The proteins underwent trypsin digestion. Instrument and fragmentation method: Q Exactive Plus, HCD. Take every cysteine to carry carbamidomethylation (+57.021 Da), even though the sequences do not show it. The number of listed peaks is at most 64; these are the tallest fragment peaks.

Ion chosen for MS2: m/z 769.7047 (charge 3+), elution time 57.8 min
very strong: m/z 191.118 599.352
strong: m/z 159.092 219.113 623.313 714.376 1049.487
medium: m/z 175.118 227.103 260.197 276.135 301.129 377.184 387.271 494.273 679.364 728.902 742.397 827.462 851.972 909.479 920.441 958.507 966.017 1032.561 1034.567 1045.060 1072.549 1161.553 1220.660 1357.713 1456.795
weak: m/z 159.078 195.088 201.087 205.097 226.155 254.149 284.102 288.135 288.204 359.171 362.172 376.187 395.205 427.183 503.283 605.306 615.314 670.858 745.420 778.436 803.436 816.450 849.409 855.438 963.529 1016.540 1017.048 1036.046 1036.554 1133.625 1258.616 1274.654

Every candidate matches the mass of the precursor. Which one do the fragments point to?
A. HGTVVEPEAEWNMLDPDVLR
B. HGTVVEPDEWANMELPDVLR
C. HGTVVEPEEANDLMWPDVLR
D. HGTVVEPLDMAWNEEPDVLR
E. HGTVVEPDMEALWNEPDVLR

Which one? A, HGTVVEPEAEWNMLDPDVLR. Matched b and y ions by option: 16 for A, 8 for B, 11 for C, 8 for D and 8 for E.

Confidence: very high
Assignments: y5 599.352, imm. W 159.092, b6 623.313, b10 1049.487, y6 714.376, y7 827.462, y9 1072.549, y3 387.271, y8 958.507, b9 920.441, EP internal 227.103, b5 494.273, y1 175.118, WN internal 301.129, y10 1258.616, b4 395.205, b8 849.409, b6-H2O 605.306, b2 195.088, EPEA internal 427.183, EA internal 201.087, y2 288.204
Probably mixed in: AFGTIDFVVHSVAFANKNELK, 3+, precursor 769.74. Ions: b2 219.113, y2 260.197, b3 276.135, b4 377.184, y4 503.283, y6 745.420, y8 963.529, y9 1034.567, y10 1133.625, y11 1220.660, y12 1357.713, y13 1456.795